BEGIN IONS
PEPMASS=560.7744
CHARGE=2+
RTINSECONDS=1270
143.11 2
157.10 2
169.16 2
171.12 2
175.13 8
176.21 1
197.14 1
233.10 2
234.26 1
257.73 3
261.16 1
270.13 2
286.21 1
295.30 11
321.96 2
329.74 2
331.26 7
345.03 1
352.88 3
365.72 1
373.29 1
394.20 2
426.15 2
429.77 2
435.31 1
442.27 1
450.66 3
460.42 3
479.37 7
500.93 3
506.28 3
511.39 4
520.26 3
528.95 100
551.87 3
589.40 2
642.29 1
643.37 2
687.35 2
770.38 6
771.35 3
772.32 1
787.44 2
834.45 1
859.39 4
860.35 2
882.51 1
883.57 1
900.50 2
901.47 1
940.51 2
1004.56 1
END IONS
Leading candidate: VGIM(+15.99)DEERR
Reliability: 0.99
Close rivals: none close
Monoisotopic mass: 1119.5343 Da; Precursor error: -0.0 ppm; Explained intensity: 20%; Cleavages seen: 6 of 8; Neutral mass: 1119.534 Da
Matched peaks: {"295.30": "y4^2+", "175.13": "y1", "331.26": "y2", "511.39": "y8^2+", "551.87": "precursor-18^2+", "352.88": "y5^2+", "460.42": "y3", "589.40": "y4", "643.37": "b6-18", "687.35": "y5-17"}

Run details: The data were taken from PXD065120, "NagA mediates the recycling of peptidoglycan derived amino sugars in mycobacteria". Sample organism: Mycolicibacterium smegmatis. Conditions of this sample: material: whole cells; medium: Middlebrook 7H9; time: mid-exponential phase (OD600 0.8); genotype: wild type. The digestion used trypsin. Instrument: Orbitrap Fusion. Low-resolution MS/MS; allow 0.5 m/z on fragment masses.